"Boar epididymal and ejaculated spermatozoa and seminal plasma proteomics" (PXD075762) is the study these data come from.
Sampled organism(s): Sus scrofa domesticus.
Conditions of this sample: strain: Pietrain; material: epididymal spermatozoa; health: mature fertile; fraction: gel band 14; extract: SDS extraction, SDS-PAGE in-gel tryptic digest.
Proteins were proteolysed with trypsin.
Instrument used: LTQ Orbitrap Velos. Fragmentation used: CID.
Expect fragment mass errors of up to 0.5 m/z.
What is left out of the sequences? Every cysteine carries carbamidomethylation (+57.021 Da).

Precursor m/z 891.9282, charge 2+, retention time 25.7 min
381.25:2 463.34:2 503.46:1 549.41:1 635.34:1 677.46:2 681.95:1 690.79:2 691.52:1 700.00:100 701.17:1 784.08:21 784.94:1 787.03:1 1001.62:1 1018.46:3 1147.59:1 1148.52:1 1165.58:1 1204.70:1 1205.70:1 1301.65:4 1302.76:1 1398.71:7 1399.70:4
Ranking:
- SEPAPPGEQPASTASAASK - strong, 90%
Modified residues: none
Formula: C74H119N21O30
Calculated mass: 1781.8432 Da
Error: -0.7 ppm
Explained intensity: 87%
Cleavages seen: 5 of 18
Measured neutral mass: 1781.842 Da
Peak annotations: y15²⁺ at 700.00; y17²⁺ at 784.08; y15 at 1398.71; y14 at 1301.65; y15 iso1 at 1399.70; y11 at 1018.46; y15-H2O²⁺ at 690.79; y7 at 635.34